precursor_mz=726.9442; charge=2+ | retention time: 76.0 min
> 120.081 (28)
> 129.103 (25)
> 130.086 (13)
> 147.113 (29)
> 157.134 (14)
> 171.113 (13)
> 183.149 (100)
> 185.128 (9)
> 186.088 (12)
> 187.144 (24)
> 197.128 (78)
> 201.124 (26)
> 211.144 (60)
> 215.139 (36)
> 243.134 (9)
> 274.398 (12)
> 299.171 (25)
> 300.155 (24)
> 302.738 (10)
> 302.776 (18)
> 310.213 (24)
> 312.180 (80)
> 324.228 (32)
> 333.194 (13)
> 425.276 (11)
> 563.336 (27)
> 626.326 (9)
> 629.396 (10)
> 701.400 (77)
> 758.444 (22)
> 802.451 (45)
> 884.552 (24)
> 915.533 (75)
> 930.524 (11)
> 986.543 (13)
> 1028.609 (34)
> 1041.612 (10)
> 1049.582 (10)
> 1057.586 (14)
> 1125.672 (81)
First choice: ITLPILTPTGLWK
Conf.: firm, 99%
Calculated monoisotopic mass: 1451.8752 Da
Matched intensity: 69%
Cleavages seen: 8 of 12
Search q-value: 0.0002
Protein: Probable proline--tRNA ligase, mitochondrial (ProRS-m, Q86P96)
Neutral mass: 1451.874 Da
Annotated peaks: 129.103 is y(1)-H2O; 130.086 is y(1)-NH3; 147.113 is y(1); 171.113 is internal-GL; 183.149 is internal-LP-CO; 187.144 is a(2); 197.128 is b(2)-H2O; 211.144 is internal-LP; 215.139 is b(2); 300.155 is internal-TPT; 310.213 is b(3)-H2O; 324.228 is internal-LPI; 333.194 is y(2); 425.276 is b(4); 563.336 is y(10)(2+); 701.400 is y(6); 802.451 is y(7); 915.533 is y(8); 1028.609 is y(9); 1125.672 is y(10)

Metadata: This one is from Drosophila melanogaster. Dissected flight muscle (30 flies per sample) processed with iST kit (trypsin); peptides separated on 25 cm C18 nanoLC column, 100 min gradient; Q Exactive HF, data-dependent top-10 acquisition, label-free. Conditions of this sample: material: flight muscle. Protease for the digest: trypsin. Spectra were recorded on Q Exactive HF using HCD fragmentation.